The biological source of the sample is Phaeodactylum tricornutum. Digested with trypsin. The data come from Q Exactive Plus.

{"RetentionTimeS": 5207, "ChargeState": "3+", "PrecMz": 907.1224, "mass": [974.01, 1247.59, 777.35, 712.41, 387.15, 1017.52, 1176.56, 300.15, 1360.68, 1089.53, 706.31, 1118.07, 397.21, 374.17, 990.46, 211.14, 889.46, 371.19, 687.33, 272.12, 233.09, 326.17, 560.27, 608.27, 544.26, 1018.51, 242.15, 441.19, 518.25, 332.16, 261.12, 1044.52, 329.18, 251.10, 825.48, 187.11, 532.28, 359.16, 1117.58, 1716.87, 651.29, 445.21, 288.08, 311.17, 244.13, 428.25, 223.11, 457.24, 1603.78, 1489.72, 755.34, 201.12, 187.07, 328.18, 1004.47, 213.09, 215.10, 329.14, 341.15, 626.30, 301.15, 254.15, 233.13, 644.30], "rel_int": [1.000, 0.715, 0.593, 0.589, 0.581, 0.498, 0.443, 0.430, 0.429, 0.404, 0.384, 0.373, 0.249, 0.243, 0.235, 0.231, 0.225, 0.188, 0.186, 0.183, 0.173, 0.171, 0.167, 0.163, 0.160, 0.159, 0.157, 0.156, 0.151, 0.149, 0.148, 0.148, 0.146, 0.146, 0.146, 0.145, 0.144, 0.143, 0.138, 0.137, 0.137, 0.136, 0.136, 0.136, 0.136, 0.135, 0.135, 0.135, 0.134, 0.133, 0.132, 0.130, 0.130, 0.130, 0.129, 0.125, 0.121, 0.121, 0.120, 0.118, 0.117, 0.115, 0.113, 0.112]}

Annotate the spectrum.
y5 706.31, y6 +A 777.35, y8 +NV 990.46, y9 +V 1089.53, y10 +S 1176.56, y11 +A 1247.59, y12 +L 1360.68, y14 +DK 1603.78, y15 +L 1716.87, y20++ 1117.58, b3 +VGD 272.12, b4 +D 387.15, a3 244.13, a4 359.16, internal-GDD 288.08, internal-SVN 301.15, internal-GEAL 371.19, internal-DKLA 428.25

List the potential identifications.
VGDDVFGEALLDKLASVNVAWDETR 99%

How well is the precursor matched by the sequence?
With a calculated m/z of 907.1240, the error comes to -1.7 ppm.

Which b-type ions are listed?
b3 and b4.